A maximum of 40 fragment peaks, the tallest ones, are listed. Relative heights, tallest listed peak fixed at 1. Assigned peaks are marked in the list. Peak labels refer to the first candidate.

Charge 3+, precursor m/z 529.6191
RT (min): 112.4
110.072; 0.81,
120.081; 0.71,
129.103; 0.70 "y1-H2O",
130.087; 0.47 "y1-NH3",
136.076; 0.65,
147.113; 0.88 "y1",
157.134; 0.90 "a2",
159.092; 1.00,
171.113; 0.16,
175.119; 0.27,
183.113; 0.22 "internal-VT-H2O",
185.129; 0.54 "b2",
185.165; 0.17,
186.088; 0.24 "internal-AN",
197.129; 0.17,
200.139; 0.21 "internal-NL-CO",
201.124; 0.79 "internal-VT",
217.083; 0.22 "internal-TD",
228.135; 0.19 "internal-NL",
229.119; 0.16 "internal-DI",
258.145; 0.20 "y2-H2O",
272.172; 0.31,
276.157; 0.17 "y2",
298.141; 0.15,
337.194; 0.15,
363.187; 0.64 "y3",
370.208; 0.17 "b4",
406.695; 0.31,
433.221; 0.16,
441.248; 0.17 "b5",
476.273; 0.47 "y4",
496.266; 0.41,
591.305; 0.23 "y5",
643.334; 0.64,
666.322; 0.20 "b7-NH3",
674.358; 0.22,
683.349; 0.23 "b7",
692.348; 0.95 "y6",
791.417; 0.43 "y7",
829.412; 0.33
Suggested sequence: ALANAQNLVTDISEK
Posterior probability: 99%
Chemical formula: C67H115N19O25 | Error: +2.7 ppm | From protein: Mitochondrial import inner membrane translocase subunit tim-13 (tin-13, O45319) | Position in protein: 30-44 | Precursor neutral mass: 1585.835 Da | Cleavage: one end was not made by the enzyme

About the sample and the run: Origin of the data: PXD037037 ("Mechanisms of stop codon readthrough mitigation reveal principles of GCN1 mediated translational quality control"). Species listed for the study: Caenorhabditis elegans and Homo sapiens. The digestion used trypsin. Measured on Q Exactive HF (HCD).